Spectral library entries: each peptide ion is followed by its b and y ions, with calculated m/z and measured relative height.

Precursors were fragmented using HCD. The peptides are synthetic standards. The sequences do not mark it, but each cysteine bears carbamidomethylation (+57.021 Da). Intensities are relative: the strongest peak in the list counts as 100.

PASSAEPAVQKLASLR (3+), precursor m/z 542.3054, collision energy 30
{169.097, 41} "b2"
{175.119, 6} "y1"
{256.129, 12} "b3"
{343.161, 3} "b4"
{344.229, 4} "y6^2"
{375.235, 5} "y3"
{408.259, 1} "y7^2"
{414.198, 2} "b5"
{446.272, 17} "y4"
{457.793, 6} "y8^2"
{541.838, 79} "y10^2"
{543.241, 20} "b6"
{559.356, 28} "y5"
{590.322, 3} "b12^2"
{606.359, 8} "y11^2"
{641.878, 14} "y12^2"
{685.394, 23} "y13^2"
{687.451, 23} "y6"
{711.331, 13} "b8"
{728.910, 100} "y14^2"
{764.428, 55} "y15^2"
{810.399, 4} "b9"
{815.510, 25} "y7"
{914.578, 9} "y8"
{938.458, 2} "b10"
{985.615, 4} "y9"
{1082.668, 41} "y10"
{1211.711, 3} "y11"

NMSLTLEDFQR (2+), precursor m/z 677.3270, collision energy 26
{175.119, 5} "y1"
{246.091, 55} "b2"
{303.178, 3} "y2"
{333.123, 17} "b3"
{446.207, 2} "b4"
{450.246, 10} "y3"
{454.727, 3} "y7^2"
{547.254, 8} "b5"
{554.785, 1} "y9^2"
{565.273, 16} "y4"
{620.306, 2} "y10^2"
{694.315, 40} "y5"
{789.381, 3} "b7"
{807.400, 38} "y6"
{908.447, 89} "y7"
{1021.531, 39} "y8"
{1108.563, 100} "y9"

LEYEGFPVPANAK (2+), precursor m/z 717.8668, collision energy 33
{147.113, 1} "y1"
{218.150, 2} "y2"
{243.134, 34} "b2"
{332.193, 8} "y3"
{348.706, 1} "y7^2"
{403.230, 3} "y4"
{406.197, 6} "b3"
{500.283, 100} "y5"
{535.240, 1} "b4"
{599.351, 3} "y6"
{696.404, 50} "y7"
{843.472, 5} "y8"
{900.494, 12} "y9"
{1029.536, 4} "y10"
{1192.600, 4} "y11"